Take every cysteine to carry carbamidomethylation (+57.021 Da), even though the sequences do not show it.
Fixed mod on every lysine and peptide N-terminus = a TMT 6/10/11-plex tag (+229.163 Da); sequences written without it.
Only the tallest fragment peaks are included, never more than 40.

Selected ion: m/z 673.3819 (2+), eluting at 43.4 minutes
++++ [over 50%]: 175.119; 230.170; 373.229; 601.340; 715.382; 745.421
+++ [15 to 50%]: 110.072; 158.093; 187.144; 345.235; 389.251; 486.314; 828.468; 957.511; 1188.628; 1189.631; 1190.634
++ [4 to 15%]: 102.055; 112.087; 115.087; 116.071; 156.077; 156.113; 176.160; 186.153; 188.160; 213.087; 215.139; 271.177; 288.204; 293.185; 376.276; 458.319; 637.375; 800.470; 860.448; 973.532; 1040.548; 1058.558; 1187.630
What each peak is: 102.055: imm(E) | 112.087: imm(R-NH3) | 158.093: y1-NH3 | 175.119: y1 | 187.144: TL-CO internal | 215.139: TL internal | 230.170: whole tag | 271.177: y2-NH3 | 288.204: y2 | 345.235: a1 | 373.229: b1 | 389.251: y3 | 458.319: a2 | 486.314: b2 | 601.340: b3 | 715.382: b5 | 745.421: y7 | 800.470: a6 | 828.468: b6 | 860.448: y8 | 957.511: b7 | 973.532: y9 | 1040.548: b8-H2O | 1058.558: b8
Ranking:
1) E[+14.0157]IDGGLETLR (90%)
Modified residues: methylation on E1 | Molecular formula: C55[13C]4H101N14[15N]O20 | Theoretical neutral mass: 1344.7452 Da | Mass error: +3.0 ppm | Cleavages seen: 8 of 9

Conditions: Sample origin: Mus musculus. Digestion: trypsin. Data were collected with HCD fragmentation on Q Exactive.